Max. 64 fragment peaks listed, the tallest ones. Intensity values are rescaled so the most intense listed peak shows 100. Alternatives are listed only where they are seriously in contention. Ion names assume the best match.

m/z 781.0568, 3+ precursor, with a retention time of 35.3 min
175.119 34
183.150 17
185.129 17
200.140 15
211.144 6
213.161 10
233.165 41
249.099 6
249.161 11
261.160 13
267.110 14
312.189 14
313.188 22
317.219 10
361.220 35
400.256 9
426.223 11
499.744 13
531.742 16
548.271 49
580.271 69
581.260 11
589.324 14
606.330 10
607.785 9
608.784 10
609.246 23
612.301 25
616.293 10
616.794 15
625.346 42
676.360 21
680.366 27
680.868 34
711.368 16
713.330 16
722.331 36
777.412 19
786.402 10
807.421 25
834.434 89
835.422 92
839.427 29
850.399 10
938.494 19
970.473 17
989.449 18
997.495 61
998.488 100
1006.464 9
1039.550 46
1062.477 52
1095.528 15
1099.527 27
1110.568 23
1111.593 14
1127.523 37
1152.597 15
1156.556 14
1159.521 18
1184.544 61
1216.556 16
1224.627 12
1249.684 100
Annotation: {"y1 +R": 175.119, "y3 +SV": 361.220, "y5 +ID": 589.324, "y6 +S": 676.360, "y7 +T": 777.412, "y8 +G": 834.434, "y9 +Y": 997.495, "y11 +NL": 1224.627, "b2 +FI": 261.160, "b6": 713.330, "b8 +FE": 989.449, "b10(2+) +KN": 616.293, "b9-H2O": 1099.527, "b10-NH3(2+)": 607.785, "a2": 233.165, "b10(2+) iso1": 616.794}
Likeliest peptide: FIEHGEFEKNLYGTSIDSVR
Confidence: 99%
PTMs: none
Molecular formula: C105H157N27O34
Theoretical neutral mass: 2340.1386 Da
Precursor mass error: +4.2 ppm
Matched intensity: 25%
Cleavages seen: 12 of 19
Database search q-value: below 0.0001
Protein: Protein PALS1 (Pals1, Q9JLB2)
Position in protein: 545-564
Observed mass: 2340.149 Da

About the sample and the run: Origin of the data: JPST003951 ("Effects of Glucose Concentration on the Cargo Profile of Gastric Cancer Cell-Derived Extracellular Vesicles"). Species of origin: Mus musculus. EVs isolated from conditioned media of GAN-KP cells; proteins analysed by LC-MS/MS on a Q Exactive and searched against SwissProt Mus musculus. Recorded for this sample: strain: GAN-KP gastric cancer cells; material: extracellular vesicles from conditioned medium. The protease used was trypsin. Tandem mass spectra were obtained on Q Exactive.